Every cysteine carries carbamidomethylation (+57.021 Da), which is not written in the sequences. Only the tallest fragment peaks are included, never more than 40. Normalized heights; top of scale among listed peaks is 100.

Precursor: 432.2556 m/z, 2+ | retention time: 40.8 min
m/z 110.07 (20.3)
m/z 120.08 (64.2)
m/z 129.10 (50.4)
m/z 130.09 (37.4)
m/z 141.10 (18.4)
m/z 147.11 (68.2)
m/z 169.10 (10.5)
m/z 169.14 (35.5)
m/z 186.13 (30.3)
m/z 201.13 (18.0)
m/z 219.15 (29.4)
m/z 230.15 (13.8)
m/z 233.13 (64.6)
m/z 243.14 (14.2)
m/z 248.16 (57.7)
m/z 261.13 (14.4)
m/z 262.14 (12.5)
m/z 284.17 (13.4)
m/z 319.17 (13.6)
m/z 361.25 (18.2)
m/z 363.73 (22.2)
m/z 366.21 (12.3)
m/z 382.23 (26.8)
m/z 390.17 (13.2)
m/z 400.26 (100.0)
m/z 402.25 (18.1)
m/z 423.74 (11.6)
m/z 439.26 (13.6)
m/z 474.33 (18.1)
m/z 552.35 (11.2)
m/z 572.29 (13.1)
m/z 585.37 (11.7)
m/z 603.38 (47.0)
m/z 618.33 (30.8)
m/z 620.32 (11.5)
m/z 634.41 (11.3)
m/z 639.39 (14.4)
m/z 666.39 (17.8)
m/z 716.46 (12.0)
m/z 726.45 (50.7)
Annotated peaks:
y1 +K 147.11
y2 +T 248.16
y3 +I 361.25
y4 +L 474.33
y5 +E 603.38
y6 +I 716.46
b2 +M[Oxidation]I 261.13
b3 +E 390.17
y1-H2O 129.10
y1-NH3 130.09
y2-H2O 230.15
y5-H2O 585.37
b4-CH4SO 439.26
b5-CH4SO 552.35
a2 233.13
parent-CH4SO²⁺ 400.26
parent-NH3²⁺ 423.74
Leading candidate: M[Oxidation]IELITK, high
Mods: oxidation on M1
Calculated monoisotopic mass: 862.4834 Da
Mass error: +15.3 ppm
Measured neutral mass: 862.497 Da
Order taken from the database: none

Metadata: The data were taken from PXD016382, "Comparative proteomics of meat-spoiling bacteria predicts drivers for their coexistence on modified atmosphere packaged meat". Digestion protease: trypsin. Mass spectrometer: Q Exactive HF-X. Fragmentation method: HCD.